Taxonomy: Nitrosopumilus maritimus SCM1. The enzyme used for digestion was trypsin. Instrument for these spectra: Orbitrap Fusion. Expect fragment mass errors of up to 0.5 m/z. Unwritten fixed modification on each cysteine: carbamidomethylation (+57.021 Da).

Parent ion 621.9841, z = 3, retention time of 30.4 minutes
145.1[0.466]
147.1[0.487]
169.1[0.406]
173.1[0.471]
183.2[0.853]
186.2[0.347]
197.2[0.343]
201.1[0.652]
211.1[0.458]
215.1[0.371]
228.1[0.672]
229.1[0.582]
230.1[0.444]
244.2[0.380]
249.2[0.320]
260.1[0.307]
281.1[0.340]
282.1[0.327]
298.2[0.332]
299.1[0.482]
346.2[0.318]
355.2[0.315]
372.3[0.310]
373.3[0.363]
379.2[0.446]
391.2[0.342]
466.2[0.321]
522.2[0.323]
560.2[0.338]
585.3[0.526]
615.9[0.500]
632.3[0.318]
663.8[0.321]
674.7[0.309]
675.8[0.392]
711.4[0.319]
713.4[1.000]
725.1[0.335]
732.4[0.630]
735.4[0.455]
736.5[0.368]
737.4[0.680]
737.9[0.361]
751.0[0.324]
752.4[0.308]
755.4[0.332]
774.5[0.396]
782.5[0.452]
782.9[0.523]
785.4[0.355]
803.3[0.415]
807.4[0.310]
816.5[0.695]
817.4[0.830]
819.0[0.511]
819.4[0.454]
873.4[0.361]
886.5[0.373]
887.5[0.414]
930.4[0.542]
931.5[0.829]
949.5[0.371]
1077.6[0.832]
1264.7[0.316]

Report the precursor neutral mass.
Take the m/z, subtract 1.00728, multiply what remains by 3, and you get 1862.930 Da.

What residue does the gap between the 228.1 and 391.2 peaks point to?
Spacing 163.1 -> tyrosine (Y), residue mass 163.1.

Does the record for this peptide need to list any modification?
No, there is none to report.

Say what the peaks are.
y_1 (147.1); y_3 (372.3); y_6 (713.4); y_7 (873.4); y_8 (930.4); y_8^2+ (466.2); y_9 (1077.6); y_11^2+ (632.3); y_13^2+ (737.4); y_14^2+ (819.0); b_2 (228.1); b_3 (391.2)

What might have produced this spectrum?
LNYPISVFGCPDEPKK, probability 99%

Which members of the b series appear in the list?
b2 and b3.

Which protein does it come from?
Zn-dependent hydrolase of the beta-lactamase fold-like protein (Nmar_0163, A9A1T8), residues 231 to 246.

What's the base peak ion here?
That peak, m/z 713.4, is y_6: the last 6 residues (PDEPKK), charge 1+.